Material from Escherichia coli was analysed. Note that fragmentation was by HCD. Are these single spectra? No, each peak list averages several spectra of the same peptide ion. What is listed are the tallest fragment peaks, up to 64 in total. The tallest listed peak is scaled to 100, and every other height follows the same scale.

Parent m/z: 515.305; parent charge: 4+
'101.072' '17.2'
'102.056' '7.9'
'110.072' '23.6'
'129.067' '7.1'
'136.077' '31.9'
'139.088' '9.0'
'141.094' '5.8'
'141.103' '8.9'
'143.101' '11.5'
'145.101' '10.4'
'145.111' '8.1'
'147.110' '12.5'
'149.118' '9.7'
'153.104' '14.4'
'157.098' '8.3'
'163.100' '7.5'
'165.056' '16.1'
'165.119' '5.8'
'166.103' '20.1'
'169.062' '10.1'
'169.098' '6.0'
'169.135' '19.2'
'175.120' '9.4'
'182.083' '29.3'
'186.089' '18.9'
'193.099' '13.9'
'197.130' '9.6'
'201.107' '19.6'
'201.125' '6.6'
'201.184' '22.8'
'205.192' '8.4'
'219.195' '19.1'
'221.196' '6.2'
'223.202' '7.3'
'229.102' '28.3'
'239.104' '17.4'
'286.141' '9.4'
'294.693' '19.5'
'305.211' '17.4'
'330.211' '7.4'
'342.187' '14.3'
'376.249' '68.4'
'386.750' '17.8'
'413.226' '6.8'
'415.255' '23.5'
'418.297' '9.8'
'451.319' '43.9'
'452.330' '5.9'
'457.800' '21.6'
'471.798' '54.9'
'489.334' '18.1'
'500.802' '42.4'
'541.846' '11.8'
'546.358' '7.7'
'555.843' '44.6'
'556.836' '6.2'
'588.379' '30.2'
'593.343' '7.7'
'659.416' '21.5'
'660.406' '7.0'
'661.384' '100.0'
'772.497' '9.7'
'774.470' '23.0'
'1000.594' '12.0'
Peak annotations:
101.072	Imm-Q
110.072	Imm-H
286.141	int IGD
294.693	y2 2+
305.211	intact tag
330.211	y3 2+
342.187	int PML
376.249	b1
386.750	y4 2+
413.226	int PMLA
451.319	y1
489.334	b2
500.802	y6 2+
546.358	b3
588.379	y2
593.343	y8 2+
659.416	y3
661.384	b4
772.497	y4
774.470	b5
1000.594	y6
Proposed sequence: [iTRAQ8plex]-AIGDIVGQPMLAHK[iTRAQ8plex], 0.99
Elemental formula: C78[13C]14H156N24[15N]2O24S
Theoretical neutral mass: 2057.1917 Da
Backbone bonds with an ion: 11 of 13
Source protein: Dihydrolipoyl dehydrogenase (lpdA, P0A9P0)
Location: 310-323
Order not fixed by the main ion series: G7-Q8, P9-M10